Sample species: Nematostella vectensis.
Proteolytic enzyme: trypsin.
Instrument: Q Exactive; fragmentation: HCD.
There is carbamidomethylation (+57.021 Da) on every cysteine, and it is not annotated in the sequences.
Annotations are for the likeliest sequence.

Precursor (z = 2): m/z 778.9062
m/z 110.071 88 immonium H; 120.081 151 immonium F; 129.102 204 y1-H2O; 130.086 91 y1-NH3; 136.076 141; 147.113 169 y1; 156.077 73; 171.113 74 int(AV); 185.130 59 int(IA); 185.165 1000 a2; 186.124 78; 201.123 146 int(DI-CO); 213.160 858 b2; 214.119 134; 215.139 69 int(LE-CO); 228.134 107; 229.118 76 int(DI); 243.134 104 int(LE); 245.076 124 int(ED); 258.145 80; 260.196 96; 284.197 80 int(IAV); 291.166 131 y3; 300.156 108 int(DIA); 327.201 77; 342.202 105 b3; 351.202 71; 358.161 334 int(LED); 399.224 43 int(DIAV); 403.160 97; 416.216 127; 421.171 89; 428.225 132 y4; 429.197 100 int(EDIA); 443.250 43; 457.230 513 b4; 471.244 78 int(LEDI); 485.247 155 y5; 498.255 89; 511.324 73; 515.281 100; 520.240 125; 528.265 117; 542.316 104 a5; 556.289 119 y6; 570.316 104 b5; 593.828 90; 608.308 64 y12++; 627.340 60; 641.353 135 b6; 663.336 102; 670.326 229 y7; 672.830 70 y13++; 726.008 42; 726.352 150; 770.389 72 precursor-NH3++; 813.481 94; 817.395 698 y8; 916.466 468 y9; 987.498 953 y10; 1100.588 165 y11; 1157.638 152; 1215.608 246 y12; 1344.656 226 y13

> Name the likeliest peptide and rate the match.
VLEDIAVFNAGHGSK - confident, 99%

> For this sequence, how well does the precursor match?
The calculated value is m/z 778.9070, and the resulting error is -1.0 ppm.

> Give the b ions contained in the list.
b2, b3, b4, b5 and b6.